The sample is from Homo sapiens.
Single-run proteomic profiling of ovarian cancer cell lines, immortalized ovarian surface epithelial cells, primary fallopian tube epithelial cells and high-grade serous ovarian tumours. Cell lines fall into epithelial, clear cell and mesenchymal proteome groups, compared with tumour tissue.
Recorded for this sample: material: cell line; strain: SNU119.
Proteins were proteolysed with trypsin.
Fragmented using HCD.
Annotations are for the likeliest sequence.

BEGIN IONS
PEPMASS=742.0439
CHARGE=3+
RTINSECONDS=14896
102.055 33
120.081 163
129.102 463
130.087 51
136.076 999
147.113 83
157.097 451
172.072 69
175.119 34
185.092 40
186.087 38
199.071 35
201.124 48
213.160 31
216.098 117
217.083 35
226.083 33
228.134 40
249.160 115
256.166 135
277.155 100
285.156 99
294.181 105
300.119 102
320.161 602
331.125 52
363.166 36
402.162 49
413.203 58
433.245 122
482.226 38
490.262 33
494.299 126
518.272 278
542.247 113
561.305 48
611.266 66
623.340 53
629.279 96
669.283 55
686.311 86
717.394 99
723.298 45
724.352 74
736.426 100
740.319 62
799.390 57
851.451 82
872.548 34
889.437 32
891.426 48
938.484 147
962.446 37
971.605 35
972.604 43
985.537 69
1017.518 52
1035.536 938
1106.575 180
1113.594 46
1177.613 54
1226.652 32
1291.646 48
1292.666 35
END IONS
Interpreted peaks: {"y1 +K": 147.113, "y2 +F": 294.181, "y4 +SI": 494.299, "y5 +E": 623.340, "y6 +L": 736.426, "y7 +D": 851.451, "y8 +S": 938.484, "y9 +P": 1035.536, "y9^2": 518.272, "y10 +A": 1106.575, "y11 +A": 1177.613, "y12 +N": 1291.646, "b1 +(carb)-L": 157.097, "b2 +Y": 320.161, "b3 +I": 433.245, "b4 +G": 490.262, "b6 +NL": 717.394, "y1-NH3": 130.087, "y2-NH3": 277.155, "y9-H2O": 1017.518, "a1": 129.102, "int. GN": 172.072, "int. PS": 185.092, "int. NA": 186.087, "int. SE-H2O": 199.071, "int. LS": 201.124, "int. SE": 217.083, "int. NL": 228.134, "int. IGN": 285.156, "int. PSD": 300.119, "int. SEN": 331.125, "int. SENA": 402.162, "int. PSDL": 413.203, "int. PSDLE": 542.247, "int. PSDLES": 629.279, "imm. E": 102.055, "imm. F": 120.081, "imm. Y": 136.076}
Match: (carb)-LYIGNLSENAAPSDLESIFK
Assignment confidence: secure
Chemical formula: C99H154N24O34
Precursor mass error: +1.8 ppm
Bond coverage: 16 of 19
Source protein: Insulin-like growth factor 2 mRNA-binding protein 3 (IGF2BP3, O00425)
Position in protein: 4-23
Species: Homo sapiens
Measured neutral mass: 2223.110 Da
Residues the ladder does not order: N5-L6, S7-E8, S17-I18